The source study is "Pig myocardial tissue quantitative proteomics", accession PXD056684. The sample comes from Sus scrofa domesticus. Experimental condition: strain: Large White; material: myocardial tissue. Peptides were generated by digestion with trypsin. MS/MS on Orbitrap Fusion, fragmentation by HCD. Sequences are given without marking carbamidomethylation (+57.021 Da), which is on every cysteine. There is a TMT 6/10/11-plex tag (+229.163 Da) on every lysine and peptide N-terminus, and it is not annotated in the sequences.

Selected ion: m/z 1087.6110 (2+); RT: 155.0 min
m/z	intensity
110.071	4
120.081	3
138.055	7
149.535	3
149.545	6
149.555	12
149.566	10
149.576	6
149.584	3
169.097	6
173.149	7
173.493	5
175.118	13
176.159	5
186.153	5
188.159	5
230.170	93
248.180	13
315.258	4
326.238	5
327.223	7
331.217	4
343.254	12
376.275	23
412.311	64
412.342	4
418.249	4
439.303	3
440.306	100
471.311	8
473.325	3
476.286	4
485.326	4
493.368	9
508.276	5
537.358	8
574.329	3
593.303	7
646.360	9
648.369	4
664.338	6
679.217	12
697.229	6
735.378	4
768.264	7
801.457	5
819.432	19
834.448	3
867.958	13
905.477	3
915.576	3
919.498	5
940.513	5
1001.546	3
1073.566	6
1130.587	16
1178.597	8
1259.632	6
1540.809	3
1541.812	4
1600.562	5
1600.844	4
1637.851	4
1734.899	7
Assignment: PLPPPAIEGPAAVAAPAYSR
Confidence: firm, 99%
Elemental formula: C98[13C]4H161N24[15N]O27; Calculated mass: 2173.2098 Da; Mass error: -1.1 ppm; Bonds covered: 13 of 19; Observed mass: 2173.207 Da; Residues the ladder does not order: P5-I7, P10-A11, P16-S19
Assignments: y(1) = 175.12, y(5) = 593.30, y(6) = 664.34, y(7) = 735.38, y(8) = 834.45, y(9) = 905.48, y(11) = 1073.57, y(12) = 1130.59, y(13) = 1259.63, y(16) = 1540.81, y(17) = 1637.85, y(17)++ = 819.43, y(18) = 1734.90, y(18)++ = 867.96, b(1) = 327.22, b(2) = 440.31, b(3) = 537.36, b(7) = 915.58, a(2) = 412.31, internal PA = 169.10, internal PPPAI = 476.29, internal PPAIE = 508.28, intact tag = 230.17, y(16) isotope = 1541.81